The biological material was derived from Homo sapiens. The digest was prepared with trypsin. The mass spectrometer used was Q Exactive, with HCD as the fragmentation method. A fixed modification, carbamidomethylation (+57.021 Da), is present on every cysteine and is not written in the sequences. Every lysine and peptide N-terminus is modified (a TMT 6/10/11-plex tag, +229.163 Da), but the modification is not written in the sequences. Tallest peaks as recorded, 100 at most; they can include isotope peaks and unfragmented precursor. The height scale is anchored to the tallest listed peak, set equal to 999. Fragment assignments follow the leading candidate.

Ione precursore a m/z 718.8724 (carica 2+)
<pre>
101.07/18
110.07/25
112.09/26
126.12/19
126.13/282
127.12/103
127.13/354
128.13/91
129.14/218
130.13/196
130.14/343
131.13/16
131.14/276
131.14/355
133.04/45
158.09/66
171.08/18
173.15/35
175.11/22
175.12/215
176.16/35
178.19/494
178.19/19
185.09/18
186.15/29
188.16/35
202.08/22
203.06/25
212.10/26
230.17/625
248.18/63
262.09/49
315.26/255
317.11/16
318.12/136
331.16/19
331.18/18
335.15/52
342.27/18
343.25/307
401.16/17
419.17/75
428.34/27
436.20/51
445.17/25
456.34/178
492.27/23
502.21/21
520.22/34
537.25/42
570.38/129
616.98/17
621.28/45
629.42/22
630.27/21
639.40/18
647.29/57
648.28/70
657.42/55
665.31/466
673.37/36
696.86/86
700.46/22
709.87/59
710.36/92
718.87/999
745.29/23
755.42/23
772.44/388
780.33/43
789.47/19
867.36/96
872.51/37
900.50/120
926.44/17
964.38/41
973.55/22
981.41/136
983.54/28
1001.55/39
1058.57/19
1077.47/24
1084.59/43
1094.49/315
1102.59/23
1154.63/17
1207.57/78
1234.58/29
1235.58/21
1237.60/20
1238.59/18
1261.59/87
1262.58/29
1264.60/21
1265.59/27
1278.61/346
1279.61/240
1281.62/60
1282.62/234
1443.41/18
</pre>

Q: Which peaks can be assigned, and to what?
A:
y(1) +R 175.12
y(2) +C 335.15
y(3) +T 436.20
y(4) +T 537.25
y(5) +Q 665.31
y(6) +D 780.33
y(7) +S 867.36
y(8) +N 981.41
y(9) +L 1094.49
b(1) +I 343.25
b(2) +L 456.34
b(3) +N 570.38
b(4) +S 657.42
b(5) +D 772.44
b(6) +Q 900.50
b(7) +T 1001.55
b(8) +T 1102.59
y(1)-17 158.09
y(2)-17 318.12
y(3)-17 419.17
y(4)-17 520.22
y(5)-18 647.29
y(5)-17 648.28
y(8)-17 964.38
y(9)-17 1077.47
b(4)-18 639.40
b(5)-17 755.42
b(7)-18 983.54
b(8)-18 1084.59
a(1) 315.26
a(2) 428.34
a(4) 629.42
a(6) 872.51
a(7) 973.55
parent-18^2 709.87
parent-17^2 710.36
parent^2 718.87
int NS 202.08
int TC 262.09
int NSD 317.11
int QTT 331.16
int NSDQ 445.17
Imm-Q 101.07
Imm-R-17 112.09
Imm-C(cam) 133.04
tag ion 230.17
tag reporter 126.12
tag reporter 126.13
tag reporter 127.12
tag reporter 127.13
tag reporter 128.13
tag reporter 129.14
tag reporter 130.13
tag reporter 130.14
tag reporter 131.13
tag reporter 131.14
tag reporter 131.14

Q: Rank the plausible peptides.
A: ILNSDQTTCR - 0.99

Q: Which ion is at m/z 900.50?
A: Peak m/z 900.50 -> b(6): the first 6 residues (ILNSDQ), charge 1+.